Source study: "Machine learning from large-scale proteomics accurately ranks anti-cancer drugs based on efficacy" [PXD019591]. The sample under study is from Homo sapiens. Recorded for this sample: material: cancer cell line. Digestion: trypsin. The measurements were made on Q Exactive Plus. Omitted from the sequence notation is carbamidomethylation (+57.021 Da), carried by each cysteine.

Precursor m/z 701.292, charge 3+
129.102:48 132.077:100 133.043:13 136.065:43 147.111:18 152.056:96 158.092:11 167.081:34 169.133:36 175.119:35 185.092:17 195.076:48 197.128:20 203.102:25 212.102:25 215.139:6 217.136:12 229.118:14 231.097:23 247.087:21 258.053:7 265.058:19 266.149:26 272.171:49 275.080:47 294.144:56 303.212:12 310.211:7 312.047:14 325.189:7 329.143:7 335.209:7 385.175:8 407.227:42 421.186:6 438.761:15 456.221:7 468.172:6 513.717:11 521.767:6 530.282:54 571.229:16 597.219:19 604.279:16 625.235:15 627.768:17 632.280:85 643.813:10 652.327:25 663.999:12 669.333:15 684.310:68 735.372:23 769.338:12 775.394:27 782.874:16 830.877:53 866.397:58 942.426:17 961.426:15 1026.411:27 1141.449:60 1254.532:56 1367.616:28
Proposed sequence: NCPS(ph)PVLIDCPHPNCNK - firm
Formula: C83H133N26O30PS3; Calculated monoisotopic mass: 2100.8581 Da; Intensity explained: 36%; Cleavages seen: 10 of 16; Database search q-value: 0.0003; Taxon: Homo sapiens; Order taken from the database: N1-C2, P3-V6, P13-N14, C15-N16
Annotated peaks:
y1 147.111
y3 421.186
y5 632.280
y6 769.338
y6++ 385.175
y7 866.397
y8 1026.411
y8++ 513.717
y9 1141.449
y9++ 571.229
y10 1254.532
y10++ 627.768
y11 1367.616
y11++ 684.310
b2 275.080
b8 961.426
y1-H2O 129.102
b2-NH3 258.053
a2 247.087
PVL internal 310.211
imm C(cam) 133.043